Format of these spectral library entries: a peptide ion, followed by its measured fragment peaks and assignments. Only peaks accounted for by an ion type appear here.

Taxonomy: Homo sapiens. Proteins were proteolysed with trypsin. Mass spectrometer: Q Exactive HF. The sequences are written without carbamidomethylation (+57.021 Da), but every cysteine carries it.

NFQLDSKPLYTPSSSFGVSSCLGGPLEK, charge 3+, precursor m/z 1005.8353
- 120.081 / 46 = F immonium
- 129.103 / 50 = y1-H2O+
- 136.076 / 22 = Y immonium
- 147.113 / 24 = y1+
- 211.145 / 15 = int(PL)
- 228.135 / 25 = int(LGG)
- 234.124 / 62 = a2+
- 262.119 / 26 = b2+
- 390.178 / 59 = b3+
- 486.296 / 27 = y4+
- 503.260 / 16 = b4+
- 543.317 / 26 = y5+
- 600.339 / 50 = y6+
- 713.429 / 21 = y7+
- 873.452 / 24 = y8+
- 960.485 / 39 = y9+
- 1047.518 / 100 = y10+
- 1146.588 / 20 = y11+
- 1203.607 / 73 = y12+
- 1307.667 / 26 = b11+
- 1308.666 / 28 = b11+ M+1
- 1350.679 / 21 = y13+
- 1351.678 / 22 = y13+ M+1
Confidence: 0.99

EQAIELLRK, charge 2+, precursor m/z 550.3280
- 129.103 / 100 = y1-H2O+
- 130.087 / 39 = y1-NH3+
- 147.113 / 71 = y1+
- 240.098 / 44 = b2-H2O+
- 258.109 / 42 = b2+
- 658.428 / 41 = y5+
- 771.507 / 25 = y6+
- 842.554 / 40 = y7+
Confidence: 0.99

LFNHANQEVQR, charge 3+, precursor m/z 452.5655
- 110.072 / 49 = H immonium
- 120.081 / 73 = F immonium
- 175.119 / 59 = y1+
- 209.105 / 10 = int(HA)
- 233.165 / 25 = a2+
- 252.110 / 21 = int(NH)
- 261.157 / 18 = b2+
- 286.152 / 12 = y2-NH3+
- 303.178 / 21 = y2+
- 399.178 / 15 = int(FNH)
- 402.247 / 36 = y3+
- 482.735 / 13 = y8-NH3++
- 491.248 / 24 = y8++
- 642.322 / 11 = y5-NH3+
- 659.345 / 14 = y5+
- 756.367 / 20 = y6-NH3+
- 773.392 / 100 = y6+
- 827.404 / 17 = y7-NH3+
- 844.429 / 42 = y7+
Confidence: 0.99